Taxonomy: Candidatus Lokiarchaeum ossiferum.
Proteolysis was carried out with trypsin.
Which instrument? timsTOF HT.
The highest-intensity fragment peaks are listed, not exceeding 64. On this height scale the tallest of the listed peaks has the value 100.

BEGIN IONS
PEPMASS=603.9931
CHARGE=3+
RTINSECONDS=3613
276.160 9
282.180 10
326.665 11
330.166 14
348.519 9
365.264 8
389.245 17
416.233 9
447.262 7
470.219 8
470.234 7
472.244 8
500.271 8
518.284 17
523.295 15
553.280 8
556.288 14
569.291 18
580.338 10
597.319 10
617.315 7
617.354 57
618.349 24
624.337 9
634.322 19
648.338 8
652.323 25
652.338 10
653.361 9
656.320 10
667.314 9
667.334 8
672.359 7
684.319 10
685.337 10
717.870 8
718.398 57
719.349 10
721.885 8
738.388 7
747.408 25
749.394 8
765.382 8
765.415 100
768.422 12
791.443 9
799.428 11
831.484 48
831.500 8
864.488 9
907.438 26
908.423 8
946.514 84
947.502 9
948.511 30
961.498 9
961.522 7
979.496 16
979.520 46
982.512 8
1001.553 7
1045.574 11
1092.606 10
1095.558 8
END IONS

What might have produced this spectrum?
VPVPDGSLVDLTVELEK, probability 90%

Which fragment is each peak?
276.160 is y2; 330.166 is internal-DLT; 389.245 is y3; 500.271 is y4-H2O; 518.284 is y4; 523.295 is y9++; 617.354 is y5; 624.337 is a7; 634.322 is b7-H2O; 652.323 is b7; 718.398 is y6; 747.408 is b8-H2O; 749.394 is y14-NH3++; 765.415 is b8; 831.484 is y7; 864.488 is b9; 946.514 is y8; 961.498 is b10-H2O; 979.520 is b10; 1045.574 is y9; 1092.606 is b11

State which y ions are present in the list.
y2, y3, y4, y5, y6, y7, y8 and y9.

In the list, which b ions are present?
b7, b8, b9, b10 and b11.

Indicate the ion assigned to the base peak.
That peak, m/z 765.415, is b8: the first 8 residues (VPVPDGSL), charge 1+.